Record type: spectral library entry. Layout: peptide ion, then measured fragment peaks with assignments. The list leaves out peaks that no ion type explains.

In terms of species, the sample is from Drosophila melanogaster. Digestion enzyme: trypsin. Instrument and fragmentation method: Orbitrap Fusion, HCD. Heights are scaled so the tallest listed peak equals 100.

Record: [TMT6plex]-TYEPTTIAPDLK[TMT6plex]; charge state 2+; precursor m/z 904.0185
[136.076, 3] = Imm-Y
[171.113, 2] = int(PT-CO)
[181.097, 3] = int(PT-H2O)
[199.108, 3] = int(PT)
[213.087, 4] = int(PD)
[230.170, 98] = cleaved tag
[282.145, 10] = int(PTT-H2O)
[284.124, 3] = int(APD)
[293.113, 2] = int(YE)
[300.155, 5] = int(PTT)
[303.223, 18] = a1
[326.171, 2] = int(PDL)
[331.218, 49] = b1
[376.276, 43] = y1
[413.240, 4] = int(PTTI)
[466.286, 17] = a2
[476.271, 6] = b2-H2O
[484.277, 4] = int(PTTIA)
[489.360, 97] = y2
[494.281, 40] = b2
[587.359, 3] = y3-NH3
[595.329, 43] = a3
[604.387, 6] = y3
[605.314, 2] = b3-H2O
[623.324, 98] = b3
[683.429, 2] = y4-H2O
[701.440, 100] = y4
[720.377, 6] = b4
[772.477, 48] = y5
[793.431, 4] = a5
[803.414, 3] = b5-H2O
[821.425, 12] = b5
[885.562, 10] = y6
[894.478, 8] = a6
[895.012, 3] = prec-H2O^2
[895.515, 3] = prec-H2O^2 iso1
[922.473, 28] = b6
[986.608, 8] = y7
[1007.562, 7] = a7
[1017.546, 9] = b7-H2O
[1035.557, 18] = b7
[1087.656, 3] = y8
[1088.581, 2] = b8-H2O
[1106.593, 19] = b8
[1166.699, 2] = y9-H2O
[1184.709, 23] = y9
[1313.754, 2] = y10
[1314.751, 2] = y10 iso1
[1318.674, 8] = b10
[1319.677, 9] = b10 iso1
[1476.814, 2] = y11
[1477.820, 2] = y11 iso1
Confidence in the match: very high

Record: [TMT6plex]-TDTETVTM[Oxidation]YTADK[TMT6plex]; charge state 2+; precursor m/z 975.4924
[230.170, 81] = cleaved tag
[303.222, 9] = a1
[331.217, 15] = b1
[376.275, 100] = y1
[446.244, 62] = b2
[491.302, 19] = y2
[519.296, 6] = a3
[547.291, 16] = b3
[562.339, 29] = y3
[648.339, 14] = a4
[658.323, 3] = b4-H2O
[663.386, 20] = y4
[676.334, 38] = b4
[749.387, 14] = a5
[759.371, 13] = b5-H2O
[777.381, 41] = b5
[826.450, 18] = y5
[848.455, 14] = a6
[858.439, 11] = b6-H2O
[876.450, 30] = b6
[909.487, 16] = y6-CH4SO
[943.492, 49] = prec-CH4SO^2
[949.502, 6] = a7
[959.486, 8] = b7-H2O
[966.986, 2] = prec-NH3^2
[967.490, 4] = prec-NH3^2 iso1
[977.497, 21] = b7
[1010.534, 24] = y7-CH4SO
[1060.535, 11] = b8-CH4SO
[1074.532, 2] = y7
[1109.602, 7] = y8-CH4SO
[1124.531, 2] = b8
[1210.650, 7] = y9-CH4SO
[1211.651, 7] = y9-CH4SO iso1
[1223.598, 6] = b9-CH4SO
[1224.600, 6] = b9-CH4SO iso1
[1324.647, 3] = b10-CH4SO
[1325.647, 4] = b10-CH4SO iso1
[1339.693, 3] = y10-CH4SO
[1340.694, 4] = y10-CH4SO iso1
[1440.740, 5] = y11-CH4SO
[1441.743, 7] = y11-CH4SO iso1
[1510.708, 6] = b12-CH4SO
[1511.710, 10] = b12-CH4SO iso1
Confidence in the match: very high

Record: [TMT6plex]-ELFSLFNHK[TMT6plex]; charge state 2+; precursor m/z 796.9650
[120.081, 4] = Imm-F
[173.129, 2] = int(SL-CO)
[183.113, 7] = int(SL-H2O)
[201.124, 3] = int(SL)
[230.170, 100] = cleaved tag
[252.109, 2] = int(NH)
[330.181, 2] = int(LFS-H2O)
[331.218, 23] = a1
[348.192, 2] = int(LFS)
[359.213, 62] = b1
[376.276, 66] = y1
[444.302, 13] = a2
[472.297, 42] = b2
[495.324, 2] = y2-H2O
[513.335, 42] = y2
[591.371, 10] = a3
[610.351, 6] = y3-NH3
[617.862, 2] = y8^2
[619.366, 33] = b3
[627.378, 28] = y3
[678.403, 6] = a4
[688.387, 11] = b4-H2O
[706.398, 44] = b4
[757.420, 2] = y4-NH3
[774.447, 26] = y4
[787.959, 6] = prec-H2O^2
[788.454, 13] = prec-NH3^2
[791.488, 11] = a5
[801.472, 12] = b5-H2O
[819.482, 29] = b5
[887.531, 12] = y5
[938.557, 7] = a6
[956.554, 2] = y6-H2O
[957.538, 3] = y6-NH3
[966.552, 22] = b6
[974.563, 19] = y6
[1052.599, 4] = a7
[1080.594, 24] = b7
[1121.632, 15] = y7
[1189.660, 4] = a8
[1217.648, 7] = b8
[1234.719, 9] = y8
Confidence in the match: very high

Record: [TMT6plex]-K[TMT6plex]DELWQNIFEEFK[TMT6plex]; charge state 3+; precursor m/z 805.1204
[120.081, 12] = Imm-F
[159.091, 15] = Imm-W
[200.139, 8] = int(NI-CO)
[228.134, 4] = int(NI)
[230.170, 53] = cleaved tag
[243.108, 6] = int(QN)
[249.122, 4] = int(FE-CO)
[277.118, 7] = int(FE)
[351.730, 41] = b2^2
[376.275, 48] = y1
[416.251, 51] = b3^2
[472.793, 40] = b4^2
[523.343, 55] = y2
[565.833, 41] = b5^2
[587.426, 7] = b1
[629.862, 70] = b6^2
[634.375, 9] = y3-H2O
[652.385, 44] = y3
[678.371, 9] = b7-NH3^2
[678.871, 14] = b7-NH3^2 iso1
[686.883, 97] = b7^2
[687.384, 100] = b7^2 iso1
[702.453, 23] = b2
[743.419, 7] = b8^2
[763.416, 12] = y4-H2O
[781.427, 51] = y4
[803.501, 5] = a3
[831.496, 23] = b3
[916.585, 11] = a4
[928.496, 83] = y5
[944.580, 27] = b4
[1041.579, 14] = y6
[1102.663, 11] = a5
[1130.661, 15] = b5
[1138.599, 4] = y7-NH3
[1155.621, 18] = y7
[1258.716, 7] = b6
[1266.654, 6] = y8-NH3
[1283.681, 5] = y8
[1372.757, 9] = b7
[1373.760, 10] = b7 iso1
Confidence in the match: high

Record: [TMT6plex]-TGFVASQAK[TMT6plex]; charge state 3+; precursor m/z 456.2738
[120.081, 5] = Imm-F
[141.066, 1] = int(AS-H2O)
[159.076, 2] = int(AS)
[198.087, 2] = int(SQ-H2O)
[216.098, 6] = int(SQ)
[224.160, 1] = y2^2
[230.170, 18] = cleaved tag
[303.222, 1] = a1
[323.191, 1] = y4-NH3^2
[331.217, 4] = b1
[360.243, 1] = a2
[376.275, 45] = y1
[388.239, 24] = b2
[447.312, 62] = y2
[507.312, 34] = a3
[535.307, 100] = b3
[557.361, 1] = y3-H2O
[558.344, 20] = y3-NH3
[575.371, 11] = y3
[606.380, 19] = a4
[634.375, 57] = b4
[644.392, 2] = y4-H2O
[645.375, 3] = y4-NH3
[662.402, 12] = y4
[677.417, 3] = a5
[705.412, 19] = b5
[715.429, 1] = y5-H2O
[733.440, 4] = y5
[764.450, 1] = a6
[774.434, 6] = b6-H2O
[792.444, 3] = b6
Confidence in the match: very high

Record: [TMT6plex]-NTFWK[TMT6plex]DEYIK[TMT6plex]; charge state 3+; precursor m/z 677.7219
[120.081, 11] = Imm-F
[136.076, 4] = Imm-Y
[230.170, 100] = cleaved tag
[316.217, 6] = a1
[344.212, 22] = b1
[376.275, 67] = y1
[417.265, 7] = a2
[445.260, 14] = b2
[489.359, 18] = y2
[564.333, 6] = a3
[568.336, 7] = b5^2
[592.328, 18] = b3
[625.849, 35] = b6^2
[627.377, 8] = y6^2
[652.422, 18] = y3
[671.716, 5] = prec-H2O^3
[672.048, 9] = prec-NH3^3
[690.370, 21] = b7^2
[720.418, 12] = y7^2
[750.414, 4] = a4
[763.454, 5] = y4-H2O
[771.902, 18] = b8^2
[778.407, 9] = b4
[781.465, 29] = y4
[793.951, 10] = y8^2
[828.443, 11] = b9^2
[844.475, 8] = y9^2
[844.976, 9] = y9^2 iso1
[896.491, 15] = y5
[1253.749, 3] = y6
Confidence in the match: very high